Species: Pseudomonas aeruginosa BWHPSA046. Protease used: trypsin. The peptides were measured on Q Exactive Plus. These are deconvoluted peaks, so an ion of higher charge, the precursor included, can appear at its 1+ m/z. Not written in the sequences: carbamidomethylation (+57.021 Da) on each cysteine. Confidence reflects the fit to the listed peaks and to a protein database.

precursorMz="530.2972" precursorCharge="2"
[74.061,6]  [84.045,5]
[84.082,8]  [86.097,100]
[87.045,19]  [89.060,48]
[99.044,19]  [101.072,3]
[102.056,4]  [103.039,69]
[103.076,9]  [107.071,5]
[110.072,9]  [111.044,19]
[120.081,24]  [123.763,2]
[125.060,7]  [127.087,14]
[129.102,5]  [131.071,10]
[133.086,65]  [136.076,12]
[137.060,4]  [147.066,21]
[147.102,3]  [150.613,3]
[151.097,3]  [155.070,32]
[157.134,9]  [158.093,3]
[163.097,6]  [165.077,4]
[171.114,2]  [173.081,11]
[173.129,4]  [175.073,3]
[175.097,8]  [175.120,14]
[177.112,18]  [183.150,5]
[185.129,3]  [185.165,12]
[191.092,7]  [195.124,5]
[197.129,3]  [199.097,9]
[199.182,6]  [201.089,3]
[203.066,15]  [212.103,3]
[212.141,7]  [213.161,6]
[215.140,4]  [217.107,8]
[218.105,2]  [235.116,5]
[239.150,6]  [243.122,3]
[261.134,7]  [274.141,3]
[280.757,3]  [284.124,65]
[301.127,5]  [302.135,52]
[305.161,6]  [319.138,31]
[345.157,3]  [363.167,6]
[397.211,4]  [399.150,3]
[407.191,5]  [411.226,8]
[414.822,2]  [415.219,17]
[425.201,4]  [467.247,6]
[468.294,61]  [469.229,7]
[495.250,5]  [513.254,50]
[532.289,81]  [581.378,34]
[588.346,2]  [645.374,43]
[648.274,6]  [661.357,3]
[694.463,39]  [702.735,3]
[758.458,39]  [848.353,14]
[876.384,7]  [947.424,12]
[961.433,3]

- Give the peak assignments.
  86.097 = L/I immonium | 532.289 = y(4) | 284.124 = b(3)-H2O | 468.294 = y(4)-CH4SO | 302.135 = b(3) | 645.374 = y(5) | 694.463 = y(6)-CH4SO | 758.458 = y(6) | 581.378 = y(5)-CH4SO | 415.219 = b(4) | 203.066 = b(2) | 175.120 = y(1) | 397.211 = b(4)-H2O | 175.073 = a(2) | 274.141 = a(3) | 158.093 = y(1)-NH3

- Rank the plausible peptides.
  DSVLLPLM[+15.9949]R
Confidence in the match: secure

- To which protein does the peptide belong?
  Adenylosuccinate lyase (purB, Q9I0K9), residues 140 to 148.

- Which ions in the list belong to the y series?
  y1, y4, y5 and y6.